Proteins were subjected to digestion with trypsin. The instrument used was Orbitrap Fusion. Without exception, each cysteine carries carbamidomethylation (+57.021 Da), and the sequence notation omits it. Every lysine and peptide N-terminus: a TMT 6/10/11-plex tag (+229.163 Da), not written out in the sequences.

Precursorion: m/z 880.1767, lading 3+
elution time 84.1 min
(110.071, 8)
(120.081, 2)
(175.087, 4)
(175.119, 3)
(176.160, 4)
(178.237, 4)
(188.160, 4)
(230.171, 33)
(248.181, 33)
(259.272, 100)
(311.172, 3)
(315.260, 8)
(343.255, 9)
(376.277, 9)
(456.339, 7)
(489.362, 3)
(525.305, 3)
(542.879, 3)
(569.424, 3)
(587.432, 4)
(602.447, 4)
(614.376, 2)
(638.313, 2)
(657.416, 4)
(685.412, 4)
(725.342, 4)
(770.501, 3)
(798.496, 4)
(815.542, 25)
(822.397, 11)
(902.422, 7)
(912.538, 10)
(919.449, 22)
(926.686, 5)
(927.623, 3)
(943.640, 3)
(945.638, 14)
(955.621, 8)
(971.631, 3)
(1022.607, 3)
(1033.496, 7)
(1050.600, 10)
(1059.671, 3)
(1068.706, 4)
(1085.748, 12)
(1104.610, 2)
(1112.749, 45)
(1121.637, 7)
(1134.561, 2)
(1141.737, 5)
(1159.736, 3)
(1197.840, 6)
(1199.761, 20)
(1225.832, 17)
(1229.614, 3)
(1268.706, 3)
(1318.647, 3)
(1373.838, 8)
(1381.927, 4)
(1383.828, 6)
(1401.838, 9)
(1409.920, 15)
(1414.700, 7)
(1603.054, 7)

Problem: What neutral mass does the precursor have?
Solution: That works out to 2637.508 Da: (m/z − 1.00728) × 3.

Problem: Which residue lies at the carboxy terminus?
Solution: Arginine (R)

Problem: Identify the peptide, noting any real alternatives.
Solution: ILLKGELPSPVNPPSGCVFR (near certain)

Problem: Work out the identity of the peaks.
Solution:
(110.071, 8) [?]
(120.081, 2) [F immonium]
(175.087, 4) [?]
(175.119, 3) [y1]
(176.160, 4) [?]
(178.237, 4) [?]
(188.160, 4) [?]
(230.171, 33) [intact tag]
(248.181, 33) [?]
(259.272, 100) [?]
(311.172, 3) [internal PVN]
(315.260, 8) [a1]
(343.255, 9) [b1]
(376.277, 9) [?]
(456.339, 7) [b2]
(489.362, 3) [?]
(525.305, 3) [?]
(542.879, 3) [?]
(569.424, 3) [b3]
(587.432, 4) [?]
(602.447, 4) [?]
(614.376, 2) [?]
(638.313, 2) [y5]
(657.416, 4) [internal LKGE]
(685.412, 4) [?]
(725.342, 4) [y6]
(770.501, 3) [?]
(798.496, 4) [?]
(815.542, 25) [?]
(822.397, 11) [y7]
(902.422, 7) [y8-NH3]
(912.538, 10) [?]
(919.449, 22) [y8]
(926.686, 5) [b4]
(927.623, 3) [?]
(943.640, 3) [?]
(945.638, 14) [?]
(955.621, 8) [?]
(971.631, 3) [?]
(1022.607, 3) [?]
(1033.496, 7) [y9]
(1050.600, 10) [?]
(1059.671, 3) [?]
(1068.706, 4) [?]
(1085.748, 12) [?]
(1104.610, 2) [?]
(1112.749, 45) [b6]
(1121.637, 7) [?]
(1134.561, 2) [?]
(1141.737, 5) [?]
(1159.736, 3) [?]
(1197.840, 6) [a7]
(1199.761, 20) [?]
(1225.832, 17) [b7]
(1229.614, 3) [y11]
(1268.706, 3) [?]
(1318.647, 3) [?]
(1373.838, 8) [?]
(1381.927, 4) [a9]
(1383.828, 6) [?]
(1401.838, 9) [?]
(1409.920, 15) [b9]
(1414.700, 7) [?]
(1603.054, 7) [?]

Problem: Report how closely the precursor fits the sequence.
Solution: Error 0.0 ppm vs. calculated m/z 880.1767.